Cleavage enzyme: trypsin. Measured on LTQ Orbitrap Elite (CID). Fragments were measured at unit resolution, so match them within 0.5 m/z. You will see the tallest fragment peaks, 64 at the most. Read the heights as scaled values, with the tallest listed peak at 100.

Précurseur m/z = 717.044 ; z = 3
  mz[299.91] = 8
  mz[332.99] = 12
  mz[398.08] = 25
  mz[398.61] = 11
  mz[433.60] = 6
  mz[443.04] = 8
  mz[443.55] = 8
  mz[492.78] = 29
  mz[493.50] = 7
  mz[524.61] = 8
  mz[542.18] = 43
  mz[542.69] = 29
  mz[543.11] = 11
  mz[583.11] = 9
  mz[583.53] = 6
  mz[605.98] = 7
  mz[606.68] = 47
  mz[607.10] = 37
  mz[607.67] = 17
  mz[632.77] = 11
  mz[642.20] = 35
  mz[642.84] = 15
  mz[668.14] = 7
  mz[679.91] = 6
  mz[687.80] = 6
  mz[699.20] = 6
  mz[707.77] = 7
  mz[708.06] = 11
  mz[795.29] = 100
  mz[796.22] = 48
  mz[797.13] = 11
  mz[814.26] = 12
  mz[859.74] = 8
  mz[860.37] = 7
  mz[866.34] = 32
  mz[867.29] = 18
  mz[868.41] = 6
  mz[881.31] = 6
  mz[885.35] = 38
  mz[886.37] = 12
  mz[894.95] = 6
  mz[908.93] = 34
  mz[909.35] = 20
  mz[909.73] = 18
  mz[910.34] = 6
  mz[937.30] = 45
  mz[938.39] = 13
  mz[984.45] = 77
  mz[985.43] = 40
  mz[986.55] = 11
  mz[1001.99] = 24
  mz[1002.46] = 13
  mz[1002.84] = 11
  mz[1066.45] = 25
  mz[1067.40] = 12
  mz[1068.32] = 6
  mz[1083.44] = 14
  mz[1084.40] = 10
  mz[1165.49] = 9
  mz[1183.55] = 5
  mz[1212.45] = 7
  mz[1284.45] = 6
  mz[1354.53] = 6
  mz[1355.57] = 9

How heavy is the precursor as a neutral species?
Take the m/z, subtract 1.00728, multiply what remains by 3, and you get 2148.110 Da.

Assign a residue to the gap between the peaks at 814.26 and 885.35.
The two peaks differ by 71.09; this matches alanine (A), residue mass 71.04.

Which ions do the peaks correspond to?
795.29: y6, 398.08: y6^2, 866.34: y7 +A, 433.60: y7^2, 937.30: y8 +A, 1066.45: y9 +E, 1165.49: y10 +V, 814.26: b8, 885.35: b9 +A, 443.04: b9^2, 984.45: b10 +V, 492.78: b10^2, 1083.44: b11 +V, 542.18: b11^2, 1212.45: b12 +E, 606.68: b12^2, 642.20: b13^2 +A, 1354.53: b14 +A, 908.93: b18^2, 1001.99: b19^2 +W, 332.99: y2 or b4-H2O, 583.11: y10^2 or b6-H2O, 632.77: y11^2 or y17^3, 796.22: y6 isotope, 867.29: y7 isotope, 886.37: b9 isotope, 938.39: y8 isotope, 985.43: b10 isotope, 1067.40: y9 isotope, 1084.40: b11 isotope

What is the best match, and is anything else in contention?
1. [Gln->pyro-Glu]-QAAPHLNVAVVEAAPEHVWK (99%)

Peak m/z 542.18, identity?
The ion b11^2 accounts for m/z 542.18: the first 11 residues (QAAPHLNVAVV), charge 2+.

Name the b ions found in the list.
b8, b9, b10, b11, b12, b13, b14, b18 and b19.